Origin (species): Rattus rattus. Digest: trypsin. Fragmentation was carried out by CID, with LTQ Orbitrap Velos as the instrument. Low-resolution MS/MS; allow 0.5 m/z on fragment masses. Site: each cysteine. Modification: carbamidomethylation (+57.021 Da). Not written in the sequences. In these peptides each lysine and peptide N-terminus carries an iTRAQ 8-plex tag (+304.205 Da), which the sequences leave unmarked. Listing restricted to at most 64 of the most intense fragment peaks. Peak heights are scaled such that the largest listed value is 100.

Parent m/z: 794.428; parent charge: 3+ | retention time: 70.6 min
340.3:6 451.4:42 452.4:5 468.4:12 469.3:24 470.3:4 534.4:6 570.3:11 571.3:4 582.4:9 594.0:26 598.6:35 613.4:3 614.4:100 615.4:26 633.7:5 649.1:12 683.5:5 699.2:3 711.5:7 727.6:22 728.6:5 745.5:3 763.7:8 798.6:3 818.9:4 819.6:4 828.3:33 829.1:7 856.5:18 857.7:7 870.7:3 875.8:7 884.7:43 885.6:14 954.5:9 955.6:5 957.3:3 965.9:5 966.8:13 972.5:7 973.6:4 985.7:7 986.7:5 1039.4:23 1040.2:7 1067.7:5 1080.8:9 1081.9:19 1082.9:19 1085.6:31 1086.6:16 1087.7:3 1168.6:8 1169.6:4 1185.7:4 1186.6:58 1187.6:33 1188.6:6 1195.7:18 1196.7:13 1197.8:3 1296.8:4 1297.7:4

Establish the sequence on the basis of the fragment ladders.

Precursor neutral mass is 2380.262 Da (m/z 794.428, charge state 3+).

y ions: C-terminus first, starting mass water plus a proton (19.018):
y1 451.4: +432.4 = K(+304.21)
y2 614.4: +163.0 = Y
y3 727.6: +113.2 = L/I
y4 856.5: +128.9 = E
y5 985.7: +129.2 = E
y7 1195.7: +210.0 = maybe L/I + P; order not shown
y8 1296.8: +101.1 = T
The last y ion falls 1084.5 short of MH+, which corresponds to unidentified residues

b series, read from the N-terminus, beginning at a proton (1.007):
b1 468.4: +467.4 = Y with the terminal +304.21
b? 582.4: +114.0 = perhaps N, or G + G
b? 711.5: +129.1 = E
b? 798.6: +87.1 = S
b? 972.5: +173.9 = perhaps S + S
b? 1085.6: +113.1 = L/I
b? 1186.6: +101.0 = T

Combined: Y[gap 114.0]ES[gap 173.9]LT[gap 210.0]EELYK. These steps give only the mass of each gap. L is written for L/I.

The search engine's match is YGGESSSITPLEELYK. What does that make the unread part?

- GG: calculated 114.043, observed 114.0
- SS: calculated 174.064, observed 173.9
- PL: calculated 210.137, observed 210.0
Peptide mass: 2380.262 Da (calculated).

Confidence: near certain, 99%
Peak assignments: 451.4: y1; 452.4: y1 isotope; 468.4: b1; 534.4: b8-H2O 2+; 582.4: b3; 594.0: b9 2+; 598.6: y7 2+; 614.4: y2; 615.4: y2 isotope; 649.1: y8 2+; 711.5: b4; 727.6: y3; 728.6: y3 isotope; 763.7: b12 2+; 798.6: b5; 828.3: b13 2+; 856.5: y4; 857.7: y4 isotope; 884.7: b14 2+; 954.5: b7-H2O; 955.6: b7-H2O isotope; 965.9: b15 2+; 972.5: b7; 973.6: b7 isotope; 985.7: y5; 986.7: y5 isotope; 1067.7: b8-H2O; 1085.6: b8; 1086.6: b8 isotope; 1168.6: b9-H2O; 1169.6: b9-H2O isotope; 1186.6: b9; 1187.6: b9 isotope; 1195.7: y7; 1196.7: y7 isotope; 1296.8: y8